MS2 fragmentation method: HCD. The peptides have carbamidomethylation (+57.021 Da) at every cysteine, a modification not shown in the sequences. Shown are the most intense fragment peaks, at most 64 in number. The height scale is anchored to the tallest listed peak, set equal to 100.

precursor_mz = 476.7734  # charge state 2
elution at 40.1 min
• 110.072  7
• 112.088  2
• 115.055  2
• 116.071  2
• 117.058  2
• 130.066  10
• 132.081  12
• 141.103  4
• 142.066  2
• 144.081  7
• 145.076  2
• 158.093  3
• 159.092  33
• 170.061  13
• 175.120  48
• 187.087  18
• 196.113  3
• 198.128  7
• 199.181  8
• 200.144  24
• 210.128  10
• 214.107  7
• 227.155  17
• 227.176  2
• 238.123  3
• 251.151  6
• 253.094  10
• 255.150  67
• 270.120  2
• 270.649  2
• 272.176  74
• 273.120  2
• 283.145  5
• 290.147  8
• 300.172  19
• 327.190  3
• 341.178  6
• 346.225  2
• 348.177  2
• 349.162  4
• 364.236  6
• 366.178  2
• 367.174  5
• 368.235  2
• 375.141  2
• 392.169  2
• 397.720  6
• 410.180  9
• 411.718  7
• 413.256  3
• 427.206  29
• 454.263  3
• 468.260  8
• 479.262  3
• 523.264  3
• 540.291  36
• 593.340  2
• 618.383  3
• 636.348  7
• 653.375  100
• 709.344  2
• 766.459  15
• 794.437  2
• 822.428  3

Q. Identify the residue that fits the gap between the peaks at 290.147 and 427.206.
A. The residue matching the gap of 137.059 is histidine (H), residue mass 137.059.

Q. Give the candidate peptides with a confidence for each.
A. WILIHDR, near certain, 99%

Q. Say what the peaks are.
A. 110.072 [imm(H)] | 112.088 [imm(R-NH3)] | 158.093 [y(1)-NH3+] | 159.092 [imm(W)] | 175.120 [y(1)+] | 199.181 [int. IL-CO] | 227.176 [int. IL] | 251.151 [int. IH] | 253.094 [int. HD] | 270.649 [y(4)++] | 272.176 [a(2)+] | 273.120 [y(2)-NH3+] | 290.147 [y(2)+] | 300.172 [b(2)+] | 327.190 [y(5)++] | 364.236 [int. LIH] | 366.178 [int. IHD] | 410.180 [y(3)-NH3+] | 413.256 [b(3)+] | 427.206 [y(3)+] | 468.260 [precursor-NH3++] | 479.262 [int. LIHD] | 523.264 [y(4)-NH3+] | 540.291 [y(4)+] | 636.348 [y(5)-NH3+] | 653.375 [y(5)+] | 766.459 [y(6)+]